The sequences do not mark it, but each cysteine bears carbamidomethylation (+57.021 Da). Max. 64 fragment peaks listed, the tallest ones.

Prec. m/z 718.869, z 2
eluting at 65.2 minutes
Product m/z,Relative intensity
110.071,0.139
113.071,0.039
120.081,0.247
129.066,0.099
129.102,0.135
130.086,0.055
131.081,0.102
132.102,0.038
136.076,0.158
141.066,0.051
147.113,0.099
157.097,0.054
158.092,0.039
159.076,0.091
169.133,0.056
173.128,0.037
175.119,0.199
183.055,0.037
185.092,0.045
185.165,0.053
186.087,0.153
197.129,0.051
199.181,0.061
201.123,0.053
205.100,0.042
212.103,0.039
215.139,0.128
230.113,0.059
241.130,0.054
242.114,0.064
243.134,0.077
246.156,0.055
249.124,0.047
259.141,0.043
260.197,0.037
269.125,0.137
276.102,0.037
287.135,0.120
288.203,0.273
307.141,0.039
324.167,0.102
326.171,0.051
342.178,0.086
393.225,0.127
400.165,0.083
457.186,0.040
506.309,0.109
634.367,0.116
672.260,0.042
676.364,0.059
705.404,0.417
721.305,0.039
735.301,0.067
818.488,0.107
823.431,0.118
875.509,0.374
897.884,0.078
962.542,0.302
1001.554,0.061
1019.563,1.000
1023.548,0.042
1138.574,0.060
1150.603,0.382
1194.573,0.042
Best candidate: GAGTMGSGIAQIFAR
Match confidence: confident
Other possibilities: -
Mods: none
Formula: C61H101N19O19S
Explained intensity: 63%
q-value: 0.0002
Termini: one end was not made by the enzyme
Residues the ladder does not order: G1-A2
Peak annotations: 175.12 y(1), 246.16 y(2), 393.23 y(3), 506.31 y(4), 634.37 y(5), 705.40 y(6), 818.49 y(7), 875.51 y(8), 962.54 y(9), 1019.56 y(10), 1150.60 y(11), 129.07 b(2), 186.09 b(3), 287.14 b(4), 1001.55 y(10)-H2O, 269.13 b(4)-H2O, 400.17 b(5)-H2O, 457.19 b(6)-H2O, 158.09 a(3), 259.14 a(4), 131.08 internal-GT-CO, 141.07 internal-GT-H2O, 159.08 internal-GT, 212.10 internal-AGT-H2O, 230.11 internal-AGT, 276.10 internal-MGS, 120.08 imm(F)

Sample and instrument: Proteins were subjected to digestion with trypsin. The mass spectrometer used was Orbitrap Exploris 480, with HCD as the fragmentation method.